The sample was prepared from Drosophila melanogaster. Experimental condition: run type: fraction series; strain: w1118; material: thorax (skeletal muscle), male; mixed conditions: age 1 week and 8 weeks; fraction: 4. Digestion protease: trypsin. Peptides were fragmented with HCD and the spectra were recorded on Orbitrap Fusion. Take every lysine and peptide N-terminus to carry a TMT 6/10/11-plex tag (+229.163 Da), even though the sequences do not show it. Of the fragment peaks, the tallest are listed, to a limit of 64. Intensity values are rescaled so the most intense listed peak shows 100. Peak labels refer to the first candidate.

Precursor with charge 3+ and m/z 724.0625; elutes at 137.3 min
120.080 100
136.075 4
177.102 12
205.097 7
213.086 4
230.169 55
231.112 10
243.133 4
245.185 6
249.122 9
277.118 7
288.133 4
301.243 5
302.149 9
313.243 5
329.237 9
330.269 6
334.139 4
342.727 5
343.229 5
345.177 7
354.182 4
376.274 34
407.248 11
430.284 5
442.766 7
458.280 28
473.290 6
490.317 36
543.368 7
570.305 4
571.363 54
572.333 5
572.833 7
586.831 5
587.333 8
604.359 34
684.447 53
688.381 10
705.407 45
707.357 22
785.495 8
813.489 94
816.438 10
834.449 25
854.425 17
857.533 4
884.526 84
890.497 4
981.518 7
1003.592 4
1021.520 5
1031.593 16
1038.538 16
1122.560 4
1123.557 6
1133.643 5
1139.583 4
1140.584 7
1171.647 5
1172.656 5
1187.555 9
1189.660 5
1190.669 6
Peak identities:
  376.27 y1
  490.32 y2
  604.36 y3
  705.41 y4
  834.45 y5
  981.52 y6
  1038.54 y7
  1139.58 y8
  329.24 b1
  458.28 b2
  571.36 b3
  684.45 b4
  813.49 b5
  884.53 b6
  1031.59 b7
  1189.66 b9
  473.29 y2-NH3
  587.33 y3-NH3
  688.38 y4-NH3
  816.44 y5-H2O
  1021.52 y7-NH3
  1122.56 y8-NH3
  1171.65 b9-H2O
  301.24 a1
  430.28 a2
  543.37 a3
  785.50 a5
  1003.59 a7
  177.10 int. GF-CO
  205.10 int. GF
  231.11 int. FT-H2O
  243.13 int. EL
  249.12 int. FT
  277.12 int. FE
  334.14 int. GFE
  120.08 imm(F)
  230.17 intact tag
  1123.56 y8-NH3 isotope
  1172.66 b9-H2O isotope
  1190.67 b9 isotope
Candidates, best first:
1. VELLEAFTGFETNNK, 99%
PTMs: only the fixed ones; Elemental formula: C93[13C]8H158N20[15N]2O30; Monoisotopic mass: 2169.1723 Da; Cleavages seen: 14 of 14; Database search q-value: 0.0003; Protein match: Phospholipid scramblase (scramb1, Q9VT88); Protein's organism: Drosophila melanogaster; Order not fixed by the main ion series: none